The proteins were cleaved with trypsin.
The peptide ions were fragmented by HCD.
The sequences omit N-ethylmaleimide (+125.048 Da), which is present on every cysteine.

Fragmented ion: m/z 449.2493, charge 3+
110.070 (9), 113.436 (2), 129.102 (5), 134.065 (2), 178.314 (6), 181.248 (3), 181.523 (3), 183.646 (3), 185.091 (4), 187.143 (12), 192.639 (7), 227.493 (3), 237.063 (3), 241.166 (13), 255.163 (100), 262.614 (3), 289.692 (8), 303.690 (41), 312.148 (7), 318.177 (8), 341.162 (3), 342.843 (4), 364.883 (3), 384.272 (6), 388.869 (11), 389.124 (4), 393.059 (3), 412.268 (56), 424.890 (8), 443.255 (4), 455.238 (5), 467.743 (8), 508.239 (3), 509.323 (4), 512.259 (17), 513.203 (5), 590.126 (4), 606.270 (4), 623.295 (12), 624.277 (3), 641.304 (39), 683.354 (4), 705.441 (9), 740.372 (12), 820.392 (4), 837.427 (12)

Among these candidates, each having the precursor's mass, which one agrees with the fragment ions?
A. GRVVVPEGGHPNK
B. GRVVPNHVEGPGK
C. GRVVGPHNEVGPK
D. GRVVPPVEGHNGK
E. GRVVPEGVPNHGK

Pick D, GRVVPPVEGHNGK. Totals of matched b and y ions: 2 for A, 5 for B, 2 for C, 12 for D and 6 for E.

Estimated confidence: 99%
Labelled peaks: 318.177 (y3); 455.238 (y4); 512.259 (y5); 641.304 (y6); 740.372 (y7); 837.427 (y8); 467.743 (y9^2); 412.268 (b4); 509.323 (b5); 255.163 (b5^2); 303.690 (b6^2); 705.441 (b7); 129.102 (y1-H2O); 623.295 (y6-H2O); 624.277 (y6-NH3); 312.148 (y6-H2O^2); 820.392 (y8-NH3); 384.272 (a4); 110.070 (Imm-H)